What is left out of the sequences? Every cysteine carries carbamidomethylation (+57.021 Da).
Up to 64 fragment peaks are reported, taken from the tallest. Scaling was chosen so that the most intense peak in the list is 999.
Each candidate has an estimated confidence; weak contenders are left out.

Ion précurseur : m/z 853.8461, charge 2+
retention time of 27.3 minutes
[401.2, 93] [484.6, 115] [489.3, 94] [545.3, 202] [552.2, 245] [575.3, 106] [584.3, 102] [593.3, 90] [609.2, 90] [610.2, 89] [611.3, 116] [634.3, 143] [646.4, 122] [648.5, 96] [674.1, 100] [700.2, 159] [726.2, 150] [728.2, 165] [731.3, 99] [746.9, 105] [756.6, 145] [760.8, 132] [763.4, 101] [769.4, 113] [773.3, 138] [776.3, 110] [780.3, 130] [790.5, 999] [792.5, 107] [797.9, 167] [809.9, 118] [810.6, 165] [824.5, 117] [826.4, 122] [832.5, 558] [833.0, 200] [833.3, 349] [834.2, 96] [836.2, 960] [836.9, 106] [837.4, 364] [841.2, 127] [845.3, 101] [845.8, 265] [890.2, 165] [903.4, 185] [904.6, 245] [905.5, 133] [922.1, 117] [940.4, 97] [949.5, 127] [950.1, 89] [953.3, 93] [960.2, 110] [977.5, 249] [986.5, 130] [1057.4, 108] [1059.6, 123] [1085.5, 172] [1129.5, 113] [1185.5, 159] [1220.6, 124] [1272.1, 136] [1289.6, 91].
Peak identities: y3 at 401.2, b6 at 545.3, b7 at 646.4, y5 at 648.5, y7 at 832.5, precursor-H2O++ at 845.3, y8 at 903.4, b12 at 1059.6
Shortlist:
- DGGEEGTASAPSSCPER (fairly confident, 90%)
Formula: C65H103N21O31S
Error: -4.3 ppm
Intensity explained: 13%
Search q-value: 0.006
Stretches of unproven order: D1-G6, A8-S9, P11-S12, S13-C14, P15-R17

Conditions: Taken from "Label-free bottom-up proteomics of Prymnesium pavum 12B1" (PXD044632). The sample comes from Prymnesium parvum. Experimental condition: strain: 12B1; material: lyophilized cell pellet; extract: tryptic peptides (urea/SDS lysate). Proteolytic enzyme: trypsin. The fragmentation method was CID, and the measurements were made on Orbitrap Fusion. MS2 resolution: low (0.5 m/z tolerance).